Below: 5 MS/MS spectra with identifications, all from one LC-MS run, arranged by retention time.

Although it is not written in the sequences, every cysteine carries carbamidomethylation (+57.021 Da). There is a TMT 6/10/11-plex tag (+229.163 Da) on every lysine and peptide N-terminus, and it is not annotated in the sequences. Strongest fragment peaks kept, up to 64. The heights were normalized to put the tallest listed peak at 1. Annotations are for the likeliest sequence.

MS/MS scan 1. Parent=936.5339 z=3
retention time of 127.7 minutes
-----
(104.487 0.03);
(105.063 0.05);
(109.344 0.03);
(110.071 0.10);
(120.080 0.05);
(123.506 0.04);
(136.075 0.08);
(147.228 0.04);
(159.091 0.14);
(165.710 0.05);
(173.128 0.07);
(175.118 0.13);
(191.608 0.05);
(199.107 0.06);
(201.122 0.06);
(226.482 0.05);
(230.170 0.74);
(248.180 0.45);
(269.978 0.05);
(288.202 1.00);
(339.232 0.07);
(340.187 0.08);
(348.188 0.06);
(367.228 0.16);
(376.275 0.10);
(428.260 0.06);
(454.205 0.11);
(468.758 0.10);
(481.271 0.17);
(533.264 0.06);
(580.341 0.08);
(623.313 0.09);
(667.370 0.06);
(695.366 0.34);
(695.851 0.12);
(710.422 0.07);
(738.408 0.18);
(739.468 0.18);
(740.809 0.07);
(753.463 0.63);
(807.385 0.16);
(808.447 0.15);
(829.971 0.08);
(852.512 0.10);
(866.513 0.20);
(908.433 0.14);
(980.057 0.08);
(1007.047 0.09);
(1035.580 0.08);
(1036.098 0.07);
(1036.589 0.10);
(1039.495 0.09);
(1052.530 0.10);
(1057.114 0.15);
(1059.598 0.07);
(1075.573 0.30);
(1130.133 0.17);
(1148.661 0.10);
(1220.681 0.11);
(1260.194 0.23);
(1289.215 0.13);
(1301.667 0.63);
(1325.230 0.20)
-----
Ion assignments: y(1) +R at 175.12 | y(2) +L at 288.20 | y(5) +YGD at 623.31 | y(9) at 1075.57 | y(11) +PE at 1301.67 | y(12)^2 +K at 829.97 | y(19)^2 at 1220.68 | b(1) +H at 367.23 | b(2) +N at 481.27 | b(3) +V at 580.34 | b(4) +D at 695.37 | b(4)^2 at 348.19 | b(5) +L at 808.45 | b(6)^2 +Q at 468.76 | b(7) +V at 1035.58 | b(8) +L at 1148.66 | b(9)^2 +K at 753.46 | b(11)^2 +PE at 866.51 | b(14)^2 +PEL at 1036.10 | b(18)^2 at 1260.19 | a(1) at 339.23 | a(4) at 667.37 | internal PEL at 340.19 | imm H at 110.07 | imm Y at 136.08 | cleaved tag at 230.17 | b(14)^2 isotope at 1036.59
Best match: HNVDLQVLKPEPELLYGDLR at M+1 (99%)
Modifications: only the fixed ones
Molecular formula: C122[13C]8H210N30[15N]2O36
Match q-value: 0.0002

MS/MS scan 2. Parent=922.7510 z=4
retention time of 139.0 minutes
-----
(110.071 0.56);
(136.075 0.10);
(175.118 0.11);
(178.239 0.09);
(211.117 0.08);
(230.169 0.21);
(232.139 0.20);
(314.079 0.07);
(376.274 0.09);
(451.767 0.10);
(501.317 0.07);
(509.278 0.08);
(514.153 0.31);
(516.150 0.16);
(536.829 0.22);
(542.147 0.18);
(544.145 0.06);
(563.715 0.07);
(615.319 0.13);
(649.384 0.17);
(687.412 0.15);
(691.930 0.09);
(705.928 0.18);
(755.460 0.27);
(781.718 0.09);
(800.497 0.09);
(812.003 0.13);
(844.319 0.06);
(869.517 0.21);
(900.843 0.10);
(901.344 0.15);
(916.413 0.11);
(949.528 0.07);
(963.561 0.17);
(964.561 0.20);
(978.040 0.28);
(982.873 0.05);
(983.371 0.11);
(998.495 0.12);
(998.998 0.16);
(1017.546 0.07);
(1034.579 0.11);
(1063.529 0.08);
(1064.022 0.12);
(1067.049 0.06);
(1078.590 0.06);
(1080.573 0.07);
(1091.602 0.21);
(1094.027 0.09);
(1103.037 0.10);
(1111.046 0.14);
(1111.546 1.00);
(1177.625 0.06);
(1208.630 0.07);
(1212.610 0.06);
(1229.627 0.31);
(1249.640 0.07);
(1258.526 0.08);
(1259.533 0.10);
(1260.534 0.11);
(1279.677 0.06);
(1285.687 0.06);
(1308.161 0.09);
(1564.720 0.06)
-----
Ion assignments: y(1) +R at 175.12 | y(2) +G at 232.14 | y(6)^2 at 451.77 | y(7) +D at 1017.55 | y(7)^2 at 509.28 | y(9) +PD at 1229.63 | y(9)^2 at 615.32 | y(22)^2 at 1308.16 | b(5)^2 at 536.83 | b(8)^2 +PGA at 649.38 | b(9)^2 +I at 705.93 | b(10)^2 +V at 755.46 | b(11)^2 +I at 812.00 | b(12)^2 +D at 869.52 | b(13)^2 +C at 949.53 | b(14)^2 +G at 978.04 | b(15)^2 +I at 1034.58 | b(16)^2 +N at 1091.60 | y(9)-17 at 1212.61 | imm Y at 136.08 | cleaved tag at 230.17
Best match: GEWIKPGAIVIDCGINYIPDDTKPN[+0.9840]GR at M+1 (90%)
Modifications: deamidation on N25
Molecular formula: C157[13C]12H267N38[15N]3O48S

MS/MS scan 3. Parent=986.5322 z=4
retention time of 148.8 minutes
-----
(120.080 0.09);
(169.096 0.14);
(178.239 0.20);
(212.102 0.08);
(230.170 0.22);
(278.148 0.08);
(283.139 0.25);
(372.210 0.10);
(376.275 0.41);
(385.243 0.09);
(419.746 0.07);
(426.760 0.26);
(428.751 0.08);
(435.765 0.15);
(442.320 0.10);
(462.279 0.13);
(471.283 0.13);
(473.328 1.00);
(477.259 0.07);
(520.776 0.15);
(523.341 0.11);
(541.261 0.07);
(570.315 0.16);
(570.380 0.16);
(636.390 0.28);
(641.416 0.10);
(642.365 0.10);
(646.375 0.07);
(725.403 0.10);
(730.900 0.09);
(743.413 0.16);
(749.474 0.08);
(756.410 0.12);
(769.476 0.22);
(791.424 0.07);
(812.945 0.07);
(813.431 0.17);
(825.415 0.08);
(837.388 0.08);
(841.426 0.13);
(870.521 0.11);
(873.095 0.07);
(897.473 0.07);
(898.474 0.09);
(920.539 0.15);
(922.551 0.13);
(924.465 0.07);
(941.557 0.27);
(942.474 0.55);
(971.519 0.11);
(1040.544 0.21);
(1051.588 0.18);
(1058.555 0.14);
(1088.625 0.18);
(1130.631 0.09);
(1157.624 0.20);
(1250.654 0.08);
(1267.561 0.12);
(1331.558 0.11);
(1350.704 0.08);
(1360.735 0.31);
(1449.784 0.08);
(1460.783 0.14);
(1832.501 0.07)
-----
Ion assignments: y(1) +K at 376.28 | y(2) +P at 473.33 | y(3) +Y at 636.39 | y(4) +L at 749.47 | y(6) +GN at 920.54 | y(9) +SQD at 1250.65 | y(11) +PI at 1460.78 | y(11)^2 at 730.90 | b(2) +VI at 442.32 | b(3) +Q at 570.38 | b(4) +A at 641.42 | b(5) +Q at 769.48 | b(6) +T at 870.52 | b(7) +A at 941.56 | b(8) +F at 1088.63 | b(11) +SAN at 1360.74 | internal PA at 169.10 | internal NP at 212.10 | internal ANP at 283.14 | internal AILS at 385.24 | internal PISQD at 541.26 | imm F at 120.08 | cleaved tag at 230.17
Best match: VIQAQTAFSANPANPAILSEASAPISQDGNLYPK at M+1 (90%)
Modifications: only the fixed ones
Molecular formula: C170[13C]8H283N43[15N]2O55
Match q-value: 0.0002

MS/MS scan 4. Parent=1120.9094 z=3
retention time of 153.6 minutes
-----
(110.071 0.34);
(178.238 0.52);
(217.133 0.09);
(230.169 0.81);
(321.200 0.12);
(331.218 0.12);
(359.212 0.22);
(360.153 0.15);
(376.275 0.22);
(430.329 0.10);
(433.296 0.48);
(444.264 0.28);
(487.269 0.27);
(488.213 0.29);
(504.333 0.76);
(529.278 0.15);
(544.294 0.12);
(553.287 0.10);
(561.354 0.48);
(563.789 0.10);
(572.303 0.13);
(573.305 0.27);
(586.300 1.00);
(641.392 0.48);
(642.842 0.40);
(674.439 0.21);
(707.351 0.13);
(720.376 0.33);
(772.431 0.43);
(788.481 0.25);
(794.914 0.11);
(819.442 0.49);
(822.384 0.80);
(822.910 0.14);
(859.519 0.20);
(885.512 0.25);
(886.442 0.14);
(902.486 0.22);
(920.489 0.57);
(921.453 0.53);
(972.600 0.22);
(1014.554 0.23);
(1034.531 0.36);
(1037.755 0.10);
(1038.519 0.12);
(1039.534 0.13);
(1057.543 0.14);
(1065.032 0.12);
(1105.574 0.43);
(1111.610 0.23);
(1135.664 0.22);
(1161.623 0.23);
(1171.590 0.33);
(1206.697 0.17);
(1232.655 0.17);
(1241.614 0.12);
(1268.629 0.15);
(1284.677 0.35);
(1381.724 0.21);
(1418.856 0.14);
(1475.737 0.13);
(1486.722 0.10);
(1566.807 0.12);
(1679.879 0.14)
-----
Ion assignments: y(1) +K at 376.28 | y(2) +G at 433.30 | y(3) +A at 504.33 | y(4) +H at 641.39 | y(4)^2 at 321.20 | y(5) +M at 772.43 | y(6) +L at 885.51 | y(7) +E at 1014.55 | y(8) +F at 1161.62 | y(9) +A at 1232.66 | y(11) +NE at 1475.74 | y(12)^2 +I at 794.91 | y(16)^2 at 1038.52 | b(2) +VD at 444.26 | b(3) +E at 573.31 | b(4) +F at 720.38 | b(5) +V at 819.44 | b(6) +T at 920.49 | b(7) +H at 1057.54 | b(7)^2 at 529.28 | b(8) +N at 1171.59 | b(8)^2 at 586.30 | b(9) +L at 1284.68 | b(9)^2 at 642.84 | b(10) +P at 1381.72 | b(13)^2 +FDQ at 886.44 | y(8)-18^2 at 572.30 | b(6)-18 at 902.49 | b(7)-18 at 1039.53 | internal PFD at 360.15 | internal PFDQ at 488.21 | imm H at 110.07 | cleaved tag at 230.17
Best match: VDEFVTHNLPFDQINEAFELMHAGK at M+1 (99%)
Modifications: only the fixed ones
Molecular formula: C147[13C]8H233N35[15N]2O44S
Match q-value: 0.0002

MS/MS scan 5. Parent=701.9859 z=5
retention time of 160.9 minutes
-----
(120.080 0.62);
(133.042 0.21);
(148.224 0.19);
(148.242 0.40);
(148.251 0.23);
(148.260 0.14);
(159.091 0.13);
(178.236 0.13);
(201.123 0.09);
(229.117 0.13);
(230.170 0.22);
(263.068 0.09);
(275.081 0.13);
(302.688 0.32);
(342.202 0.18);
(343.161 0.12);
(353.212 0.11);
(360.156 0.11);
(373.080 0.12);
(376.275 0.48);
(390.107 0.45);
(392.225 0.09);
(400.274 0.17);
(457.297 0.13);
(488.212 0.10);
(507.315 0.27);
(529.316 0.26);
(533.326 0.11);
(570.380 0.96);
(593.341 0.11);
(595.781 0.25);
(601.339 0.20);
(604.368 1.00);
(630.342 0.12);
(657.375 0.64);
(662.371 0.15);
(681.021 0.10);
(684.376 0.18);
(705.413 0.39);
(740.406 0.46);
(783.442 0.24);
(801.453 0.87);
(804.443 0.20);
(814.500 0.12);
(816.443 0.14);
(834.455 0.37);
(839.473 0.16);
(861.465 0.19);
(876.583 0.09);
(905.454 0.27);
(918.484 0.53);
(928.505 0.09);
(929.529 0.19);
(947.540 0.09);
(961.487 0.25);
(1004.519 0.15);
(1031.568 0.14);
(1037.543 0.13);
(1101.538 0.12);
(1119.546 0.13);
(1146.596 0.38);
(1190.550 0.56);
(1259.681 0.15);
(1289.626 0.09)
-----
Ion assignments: y(1) +K at 376.28 | y(2) +M at 507.32 | y(3) +P at 604.37 | y(3)^2 at 302.69 | y(4) +T at 705.41 | y(4)^2 at 353.21 | y(5) +E at 834.46 | y(6) +L at 947.54 | b(2) +AV at 400.27 | b(3) +E at 529.32 | b(4) +Q at 657.38 | b(5) +F at 804.44 | b(6) +G at 861.47 | b(7) +G at 918.48 | b(8) +I at 1031.57 | b(9) +D at 1146.60 | b(10) +I at 1259.68 | y(5)-18 at 816.44 | y(6)-18 at 929.53 | internal IS at 201.12 | internal VE at 229.12 | internal IDI at 342.20 | internal GGID at 343.16 | imm F at 120.08 | cleaved tag at 230.17
Best match: AVEQFGGIDILVNNASAISLTNTLETPMK at M+1 (90%)
Modifications: only the fixed ones
Molecular formula: C149[13C]8H260N36[15N]2O49S
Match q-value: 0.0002

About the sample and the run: This one is from Felis catus. Sample details: material: kidney cortex. Protease: trypsin. Run on Orbitrap Fusion Lumos.